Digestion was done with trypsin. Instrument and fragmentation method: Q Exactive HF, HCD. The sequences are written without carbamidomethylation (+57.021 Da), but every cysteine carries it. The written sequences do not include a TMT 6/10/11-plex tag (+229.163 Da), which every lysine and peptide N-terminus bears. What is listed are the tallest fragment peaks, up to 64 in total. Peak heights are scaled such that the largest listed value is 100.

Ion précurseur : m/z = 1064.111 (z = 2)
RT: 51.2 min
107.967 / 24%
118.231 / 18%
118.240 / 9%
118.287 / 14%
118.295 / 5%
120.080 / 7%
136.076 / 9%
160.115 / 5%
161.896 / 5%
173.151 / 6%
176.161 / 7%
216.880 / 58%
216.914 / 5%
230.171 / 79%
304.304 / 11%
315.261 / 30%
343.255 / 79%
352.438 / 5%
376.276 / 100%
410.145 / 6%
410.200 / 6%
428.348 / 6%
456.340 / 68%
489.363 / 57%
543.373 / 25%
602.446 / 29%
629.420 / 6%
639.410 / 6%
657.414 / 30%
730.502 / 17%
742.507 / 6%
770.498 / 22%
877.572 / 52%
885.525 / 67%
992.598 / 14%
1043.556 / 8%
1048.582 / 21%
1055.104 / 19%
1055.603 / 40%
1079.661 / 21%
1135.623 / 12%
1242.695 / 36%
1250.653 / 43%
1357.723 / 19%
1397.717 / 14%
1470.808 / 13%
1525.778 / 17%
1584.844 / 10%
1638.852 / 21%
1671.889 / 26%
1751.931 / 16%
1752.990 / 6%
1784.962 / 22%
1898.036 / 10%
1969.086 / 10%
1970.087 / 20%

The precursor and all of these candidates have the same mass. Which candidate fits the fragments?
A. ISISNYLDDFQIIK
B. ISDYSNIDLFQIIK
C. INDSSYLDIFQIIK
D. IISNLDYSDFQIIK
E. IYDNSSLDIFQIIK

D, sequence IISNLDYSDFQIIK. Matches (b and y ions) = 16 for A, 12 for B, 12 for C, 25 for D and 12 for E.

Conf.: almost certain, 99%
Peak identities: 376.276 -> y1, 489.363 -> y2, 602.446 -> y3, 730.502 -> y4, 877.572 -> y5, 992.598 -> y6, 1242.695 -> y8, 1357.723 -> y9, 1470.808 -> y10, 1584.844 -> y11, 1671.889 -> y12, 1784.962 -> y13, 343.255 -> b1, 456.340 -> b2, 543.373 -> b3, 657.414 -> b4, 770.498 -> b5, 885.525 -> b6, 1048.582 -> b7, 1135.623 -> b8, 1250.653 -> b9, 1397.717 -> b10, 1525.778 -> b11, 1638.852 -> b12, 1751.931 -> b13, 639.410 -> b4-H2O, 315.261 -> a1, 428.348 -> a2, 629.420 -> a4, 742.507 -> a5, 1055.104 -> p-H2O^2+, 1055.603 -> p-NH3^2+, 120.080 -> imm. F, 136.076 -> imm. Y, 230.171 -> whole tag